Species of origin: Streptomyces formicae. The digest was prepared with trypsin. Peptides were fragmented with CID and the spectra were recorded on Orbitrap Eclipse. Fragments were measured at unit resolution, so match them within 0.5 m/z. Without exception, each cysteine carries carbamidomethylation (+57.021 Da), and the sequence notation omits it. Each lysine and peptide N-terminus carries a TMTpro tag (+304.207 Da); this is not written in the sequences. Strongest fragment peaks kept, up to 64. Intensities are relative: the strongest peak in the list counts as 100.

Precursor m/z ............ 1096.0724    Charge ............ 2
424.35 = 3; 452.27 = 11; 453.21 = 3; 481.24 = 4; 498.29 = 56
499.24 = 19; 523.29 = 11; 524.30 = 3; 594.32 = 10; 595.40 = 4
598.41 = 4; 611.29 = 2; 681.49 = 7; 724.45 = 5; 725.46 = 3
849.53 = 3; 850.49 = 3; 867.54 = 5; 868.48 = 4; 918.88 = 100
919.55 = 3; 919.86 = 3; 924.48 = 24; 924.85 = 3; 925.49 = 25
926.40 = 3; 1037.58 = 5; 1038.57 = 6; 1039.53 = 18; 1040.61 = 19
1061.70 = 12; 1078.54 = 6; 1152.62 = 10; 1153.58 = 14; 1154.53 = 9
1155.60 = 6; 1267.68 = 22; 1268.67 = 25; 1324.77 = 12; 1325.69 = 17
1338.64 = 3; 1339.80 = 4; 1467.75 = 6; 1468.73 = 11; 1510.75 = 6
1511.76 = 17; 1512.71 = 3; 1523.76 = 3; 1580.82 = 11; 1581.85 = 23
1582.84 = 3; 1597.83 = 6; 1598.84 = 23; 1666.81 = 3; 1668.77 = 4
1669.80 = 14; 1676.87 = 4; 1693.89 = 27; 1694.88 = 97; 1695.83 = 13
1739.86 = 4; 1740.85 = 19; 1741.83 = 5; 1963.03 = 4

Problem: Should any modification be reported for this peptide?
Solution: None to report.

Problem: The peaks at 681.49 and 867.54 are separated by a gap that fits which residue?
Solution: The gap equals 186.05 and corresponds to tryptophan (W), which has a residue mass of 186.08.

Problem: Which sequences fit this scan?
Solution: {"FAASWGIDDAELIPPER": 0.99}

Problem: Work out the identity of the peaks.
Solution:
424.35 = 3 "a1+"; 452.27 = 11 "b1+"; 453.21 = 3 "b1+ iso1"; 481.24 = 4 "y4-NH3+"; 498.29 = 56 "y4+"
499.24 = 19 "y4+ iso1"; 523.29 = 11 "b2+"; 524.30 = 3 "b2+ iso1"; 594.32 = 10 "b3+ or y5-NH3+"; 595.40 = 4 "?"
598.41 = 4 "?"; 611.29 = 2 "y5+"; 681.49 = 7 "b4+"; 724.45 = 5 "y6+"; 725.46 = 3 "y6+ iso1"
849.53 = 3 "b5-H2O+"; 850.49 = 3 "?"; 867.54 = 5 "b5+"; 868.48 = 4 "?"; 918.88 = 100 "?"
919.55 = 3 "?"; 919.86 = 3 "?"; 924.48 = 24 "b6+ or y8+"; 924.85 = 3 "?"; 925.49 = 25 "?"
926.40 = 3 "?"; 1037.58 = 5 "b7+"; 1038.57 = 6 "?"; 1039.53 = 18 "y9+"; 1040.61 = 19 "?"
1061.70 = 12 "?"; 1078.54 = 6 "?"; 1152.62 = 10 "b8+"; 1153.58 = 14 "?"; 1154.53 = 9 "y10+"
1155.60 = 6 "y10+ iso1"; 1267.68 = 22 "y11+ or b9+"; 1268.67 = 25 "?"; 1324.77 = 12 "y12+"; 1325.69 = 17 "?"
1338.64 = 3 "b10+"; 1339.80 = 4 "?"; 1467.75 = 6 "b11+"; 1468.73 = 11 "?"; 1510.75 = 6 "y13+"
1511.76 = 17 "?"; 1512.71 = 3 "?"; 1523.76 = 3 "?"; 1580.82 = 11 "b12+"; 1581.85 = 23 "?"
1582.84 = 3 "?"; 1597.83 = 6 "y14+"; 1598.84 = 23 "?"; 1666.81 = 3 "?"; 1668.77 = 4 "y15+"
1669.80 = 14 "?"; 1676.87 = 4 "b13-NH3+"; 1693.89 = 27 "b13+"; 1694.88 = 97 "?"; 1695.83 = 13 "?"
1739.86 = 4 "y16+"; 1740.85 = 19 "?"; 1741.83 = 5 "?"; 1963.03 = 4 "?"